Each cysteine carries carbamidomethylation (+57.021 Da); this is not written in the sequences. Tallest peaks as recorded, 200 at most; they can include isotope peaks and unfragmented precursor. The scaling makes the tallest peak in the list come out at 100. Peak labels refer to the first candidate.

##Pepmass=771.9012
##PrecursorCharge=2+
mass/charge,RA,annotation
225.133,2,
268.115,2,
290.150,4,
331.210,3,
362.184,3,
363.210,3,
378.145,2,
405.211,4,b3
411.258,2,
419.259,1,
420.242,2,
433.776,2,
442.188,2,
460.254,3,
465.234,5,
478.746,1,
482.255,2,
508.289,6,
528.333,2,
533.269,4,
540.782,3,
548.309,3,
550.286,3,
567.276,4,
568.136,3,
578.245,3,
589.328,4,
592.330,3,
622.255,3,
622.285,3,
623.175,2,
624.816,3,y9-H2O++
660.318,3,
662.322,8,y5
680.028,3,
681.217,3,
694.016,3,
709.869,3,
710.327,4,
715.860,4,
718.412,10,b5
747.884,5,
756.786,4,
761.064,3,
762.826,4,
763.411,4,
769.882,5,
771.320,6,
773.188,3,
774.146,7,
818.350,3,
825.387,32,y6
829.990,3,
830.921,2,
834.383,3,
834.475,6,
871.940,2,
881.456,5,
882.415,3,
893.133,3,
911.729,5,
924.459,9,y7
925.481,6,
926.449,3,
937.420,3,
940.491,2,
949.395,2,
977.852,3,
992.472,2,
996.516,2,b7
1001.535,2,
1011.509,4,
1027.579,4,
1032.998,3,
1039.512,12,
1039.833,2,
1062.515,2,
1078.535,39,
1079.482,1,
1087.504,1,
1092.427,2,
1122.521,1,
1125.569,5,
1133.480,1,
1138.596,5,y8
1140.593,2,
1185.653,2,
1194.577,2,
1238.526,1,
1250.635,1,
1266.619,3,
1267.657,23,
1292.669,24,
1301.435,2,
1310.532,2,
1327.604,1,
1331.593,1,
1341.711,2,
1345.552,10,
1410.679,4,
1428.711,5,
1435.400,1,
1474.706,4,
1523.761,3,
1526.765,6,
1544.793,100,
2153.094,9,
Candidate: LYQK[hydroxyisobutyryl]VYDQPFR
Estimated confidence: possible
Measured neutral mass: 1541.788 Da

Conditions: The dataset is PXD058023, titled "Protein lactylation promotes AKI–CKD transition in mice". The biological source of the sample is Mus musculus. Sample details: material: kidney. For digestion, trypsin was used. Data acquired on timsTOF Pro. Fragment peaks have been charge-reduced to 1+ wherever their charge could be determined.